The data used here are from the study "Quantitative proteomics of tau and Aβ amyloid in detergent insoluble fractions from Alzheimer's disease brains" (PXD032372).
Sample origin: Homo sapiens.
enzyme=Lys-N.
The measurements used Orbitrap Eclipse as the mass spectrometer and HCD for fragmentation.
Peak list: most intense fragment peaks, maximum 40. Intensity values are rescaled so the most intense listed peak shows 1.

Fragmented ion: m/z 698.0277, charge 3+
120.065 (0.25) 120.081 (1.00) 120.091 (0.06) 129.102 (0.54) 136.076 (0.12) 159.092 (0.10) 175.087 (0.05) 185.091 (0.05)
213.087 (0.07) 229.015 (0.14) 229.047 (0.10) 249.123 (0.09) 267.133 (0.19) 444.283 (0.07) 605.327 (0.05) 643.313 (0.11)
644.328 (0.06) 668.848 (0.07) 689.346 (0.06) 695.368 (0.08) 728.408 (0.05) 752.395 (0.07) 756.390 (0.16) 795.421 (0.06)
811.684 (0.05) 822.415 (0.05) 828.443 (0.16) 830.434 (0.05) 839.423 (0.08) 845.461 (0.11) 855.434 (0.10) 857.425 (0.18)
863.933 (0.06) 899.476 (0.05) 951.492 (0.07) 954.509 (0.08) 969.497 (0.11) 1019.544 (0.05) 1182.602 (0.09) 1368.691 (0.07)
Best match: KTYSYLTPDLWKETVFT
Probability correct: 0.99
Molecular formula: C100H146N20O29
Calculated mass: 2091.0565 Da
Precursor error: +2.3 ppm
Matched intensity: 57%
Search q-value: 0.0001
Neutral mass: 2091.061 Da
Ion assignments: 120.065 y1; 120.081 F immonium; 136.076 Y immonium; 159.092 W immonium; 185.091 internal PD-CO; 213.087 internal PD; 249.123 y2-H2O; 267.133 y2; 643.313 b5; 668.848 y11^2; 756.390 b6; 839.423 b7-H2O; 855.434 b14-NH3^2; 857.425 b7; 863.933 b14^2; 954.509 b8; 1182.602 b10; 1368.691 b11